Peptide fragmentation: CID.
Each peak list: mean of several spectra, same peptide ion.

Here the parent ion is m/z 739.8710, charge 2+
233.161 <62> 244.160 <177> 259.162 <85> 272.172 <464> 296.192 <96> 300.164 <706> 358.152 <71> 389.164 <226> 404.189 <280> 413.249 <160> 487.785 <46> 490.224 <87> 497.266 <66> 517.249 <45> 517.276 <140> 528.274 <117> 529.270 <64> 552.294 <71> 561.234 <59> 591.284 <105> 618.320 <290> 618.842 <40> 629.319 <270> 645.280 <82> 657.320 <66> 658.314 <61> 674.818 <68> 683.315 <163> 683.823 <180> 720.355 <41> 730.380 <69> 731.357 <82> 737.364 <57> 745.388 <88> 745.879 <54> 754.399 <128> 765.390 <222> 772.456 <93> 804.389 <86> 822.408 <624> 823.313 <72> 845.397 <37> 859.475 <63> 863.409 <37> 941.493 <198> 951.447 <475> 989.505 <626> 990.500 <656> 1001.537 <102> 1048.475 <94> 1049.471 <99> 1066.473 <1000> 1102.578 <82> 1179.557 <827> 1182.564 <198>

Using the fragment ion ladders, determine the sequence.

With a charge of 2+, the precursor at m/z 739.8710 amounts to 1477.727 Da as a neutral molecule.

y series, read from the C-terminus, beginning at water plus a proton (19.018):
y2 244.160: +225.142 = a gap that could be K + P
y? 404.189: +160.029 = a gap that could be C + G
y? 517.276: +113.087 = L/I
y? 618.320: +101.044 = T
y? 765.390: +147.070 = F
y? 822.408: +57.018 = G
y? 951.447: +129.039 = E
y? 1066.473: +115.026 = D
y? 1179.557: +113.084 = L/I
The last y ion falls 299.18 short of MH+, which corresponds to a gap that could be L/I + W

b fragments, read from the N-terminus, starting with one proton (1.007):
b2 300.164: +299.157 = a gap that could be L/I + W
b3 413.249: +113.085 = L/I
b4 528.274: +115.025 = D
b5 657.320: +129.046 = E

Result: [gap 299.157]LDEGFTL[gap 160.029][gap 225.142], incomplete where a mass is shown. L is written for L/I.

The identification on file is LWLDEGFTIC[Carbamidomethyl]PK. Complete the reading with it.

299.157 = LW (calculated 299.163)
160.029 = C[Carbamidomethyl] (calculated 160.031)
225.142 = PK (calculated 225.148)
The whole peptide comes to 1477.728 Da, against 1477.727 measured.

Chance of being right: 99%
Annotation:
  244.160 y2
  272.172 a2
  300.164 b2
  358.152 internal-LDE
  404.189 y3
  413.249 b3
  517.276 y4
  528.274 b4
  529.270 b4 isotope
  618.320 y5
  629.319 a5
  657.320 b5
  674.818 y11-NH3++
  683.315 y11++
  683.823 y11++ isotope
  731.357 prec-NH3++
  765.390 y6
  804.389 y7-H2O
  822.408 y7
  951.447 y8
  1048.475 y9-H2O
  1049.471 y9-H2O isotope
  1066.473 y9
  1179.557 y10